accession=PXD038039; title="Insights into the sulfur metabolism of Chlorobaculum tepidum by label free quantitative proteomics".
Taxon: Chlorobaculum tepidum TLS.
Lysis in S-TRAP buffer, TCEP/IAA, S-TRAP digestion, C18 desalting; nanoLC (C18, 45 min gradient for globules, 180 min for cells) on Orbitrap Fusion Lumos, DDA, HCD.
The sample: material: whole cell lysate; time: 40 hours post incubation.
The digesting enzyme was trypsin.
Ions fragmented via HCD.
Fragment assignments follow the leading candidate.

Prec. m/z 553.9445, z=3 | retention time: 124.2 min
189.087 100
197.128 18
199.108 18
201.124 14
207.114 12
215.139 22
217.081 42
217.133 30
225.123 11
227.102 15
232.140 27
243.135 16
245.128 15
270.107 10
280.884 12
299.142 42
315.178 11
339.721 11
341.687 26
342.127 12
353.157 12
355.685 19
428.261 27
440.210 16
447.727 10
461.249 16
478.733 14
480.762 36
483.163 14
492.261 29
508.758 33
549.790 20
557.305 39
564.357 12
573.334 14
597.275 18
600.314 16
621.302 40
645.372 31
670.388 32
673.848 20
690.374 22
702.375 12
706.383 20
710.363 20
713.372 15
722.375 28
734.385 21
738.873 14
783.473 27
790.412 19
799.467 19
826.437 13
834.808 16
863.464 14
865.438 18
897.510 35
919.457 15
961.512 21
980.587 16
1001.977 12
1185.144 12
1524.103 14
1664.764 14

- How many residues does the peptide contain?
  14 amino acid residues.

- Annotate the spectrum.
  189.087: a2
217.081: b2
232.140: y2
315.178: y3-CH4SO
353.157: internal THN
428.261: y4-CH4SO
492.261: y4
549.790: y9^2
557.305: y5-CH4SO
597.275: internal PFTHN
600.314: y10^2
621.302: y5
670.388: y6-CH4SO
673.848: y11^2
690.374: y12-CH4SO^2
710.363: internal PFTHNL
713.372: y12-H2O^2
722.375: y12^2
734.385: y6
783.473: y7-CH4SO
897.510: y8-CH4SO
961.512: y8

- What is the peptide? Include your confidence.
  SEPFTHNLLELM(+15.99)GR - 0.99